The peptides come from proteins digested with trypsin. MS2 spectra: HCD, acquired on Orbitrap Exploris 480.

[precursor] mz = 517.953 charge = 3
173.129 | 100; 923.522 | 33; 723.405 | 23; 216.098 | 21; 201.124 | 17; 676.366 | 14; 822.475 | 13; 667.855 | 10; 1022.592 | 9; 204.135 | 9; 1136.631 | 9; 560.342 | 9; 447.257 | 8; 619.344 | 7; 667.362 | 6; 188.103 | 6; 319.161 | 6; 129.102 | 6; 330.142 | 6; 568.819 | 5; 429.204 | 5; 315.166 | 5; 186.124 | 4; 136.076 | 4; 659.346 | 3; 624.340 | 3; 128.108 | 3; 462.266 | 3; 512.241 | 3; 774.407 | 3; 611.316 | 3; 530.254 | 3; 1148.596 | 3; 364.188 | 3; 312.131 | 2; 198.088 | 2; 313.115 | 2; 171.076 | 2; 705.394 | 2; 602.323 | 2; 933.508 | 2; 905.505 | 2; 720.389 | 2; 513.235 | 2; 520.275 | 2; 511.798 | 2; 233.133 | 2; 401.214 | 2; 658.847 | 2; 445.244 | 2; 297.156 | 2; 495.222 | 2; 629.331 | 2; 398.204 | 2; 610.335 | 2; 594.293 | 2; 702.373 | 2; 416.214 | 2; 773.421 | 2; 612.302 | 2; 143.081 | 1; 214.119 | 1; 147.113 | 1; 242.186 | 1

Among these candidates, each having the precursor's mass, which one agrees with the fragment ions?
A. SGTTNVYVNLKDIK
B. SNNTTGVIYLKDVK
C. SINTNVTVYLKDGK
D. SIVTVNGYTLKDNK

C.

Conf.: 99%
Labelled peaks:
- y1-H2O, 129.102
- Imm-Y, 136.076
- y1, 147.113
- a2, 173.129
- y2-H2O, 186.124
- int(NT-CO), 188.103
- int(NT-H2O), 198.088
- b2, 201.124
- y2, 204.135
- int(NV), 214.119
- int(NT), 216.098
- int(LK), 242.186
- b3-H2O, 297.156
- int(NTN-H2O), 312.131
- b3, 315.166
- y3, 319.161
- int(NTN), 330.142
- int(TVY), 364.188
- b4-H2O, 398.204
- b4, 416.214
- y4, 447.257
- y8²⁺, 462.266
- y9²⁺, 511.798
- b5-NH3, 513.235
- int(YLKD), 520.275
- b5, 530.254
- y5, 560.342
- y10²⁺, 568.819
- y11-H2O²⁺, 610.335
- b6-H2O, 611.316
- b6-NH3, 612.302
- y11²⁺, 619.344
- b6, 629.331
- y12-H2O²⁺, 667.362
- y12-NH3²⁺, 667.855
- y12²⁺, 676.366
- y6-H2O, 705.394
- y6, 723.405
- y7, 822.475
- y8-H2O, 905.505
- y8, 923.522
- y9, 1022.592
- y10, 1136.631